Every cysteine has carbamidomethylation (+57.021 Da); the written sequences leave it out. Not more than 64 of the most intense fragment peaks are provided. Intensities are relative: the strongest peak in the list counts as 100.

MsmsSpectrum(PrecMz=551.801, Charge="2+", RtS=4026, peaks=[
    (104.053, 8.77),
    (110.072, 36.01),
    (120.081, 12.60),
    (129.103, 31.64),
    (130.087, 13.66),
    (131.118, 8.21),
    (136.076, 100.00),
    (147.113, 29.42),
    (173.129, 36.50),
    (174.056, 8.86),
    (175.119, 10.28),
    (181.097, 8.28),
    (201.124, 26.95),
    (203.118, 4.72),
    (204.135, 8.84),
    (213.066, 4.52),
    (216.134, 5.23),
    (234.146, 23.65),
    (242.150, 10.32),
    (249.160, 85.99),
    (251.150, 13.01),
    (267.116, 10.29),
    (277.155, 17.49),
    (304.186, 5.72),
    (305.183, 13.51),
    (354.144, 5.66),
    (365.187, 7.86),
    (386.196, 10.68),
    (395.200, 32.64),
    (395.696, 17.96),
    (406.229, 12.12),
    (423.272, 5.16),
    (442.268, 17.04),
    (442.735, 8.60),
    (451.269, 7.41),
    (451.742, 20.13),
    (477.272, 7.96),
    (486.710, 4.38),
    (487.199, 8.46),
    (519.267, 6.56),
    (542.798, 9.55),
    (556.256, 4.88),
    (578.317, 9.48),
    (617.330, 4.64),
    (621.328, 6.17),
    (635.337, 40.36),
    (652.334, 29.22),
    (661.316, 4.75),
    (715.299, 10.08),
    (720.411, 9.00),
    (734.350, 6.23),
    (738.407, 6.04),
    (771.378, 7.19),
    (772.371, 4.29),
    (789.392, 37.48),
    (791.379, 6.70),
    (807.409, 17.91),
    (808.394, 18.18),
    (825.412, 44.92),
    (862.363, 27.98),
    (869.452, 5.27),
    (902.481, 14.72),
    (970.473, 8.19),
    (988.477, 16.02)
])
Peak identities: 147.113: y1; 234.146: y2; 365.187: y3; 652.334: y6; 789.392: y7; 395.200: y7^2+; 902.481: y8; 451.742: y8^2+; 201.124: b2; 451.269: b4; 738.407: b7; 869.452: b8; 129.103: y1-H2O; 130.087: y1-NH3; 216.134: y2-H2O; 771.378: y7-H2O; 772.371: y7-NH3; 386.196: y7-H2O^2+; 442.735: y8-H2O^2+; 621.328: b6-H2O; 720.411: b7-H2O; 173.129: a2; 423.272: a4; 542.798: parent-H2O^2+; 104.053: imm(M); 110.072: imm(H)
Proposed peptide: SLLHTSVMSK
Posterior probability: 0.99
PTMs: none
Bond coverage: 6 of 9
Order taken from the database: S1-L2, T5-V7

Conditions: Recorded for this sample: organism: Gallus gallus; fraction: high-pH fraction 7. Proteins were digested with trypsin. Peptides were fragmented with HCD and the spectra were recorded on Q Exactive.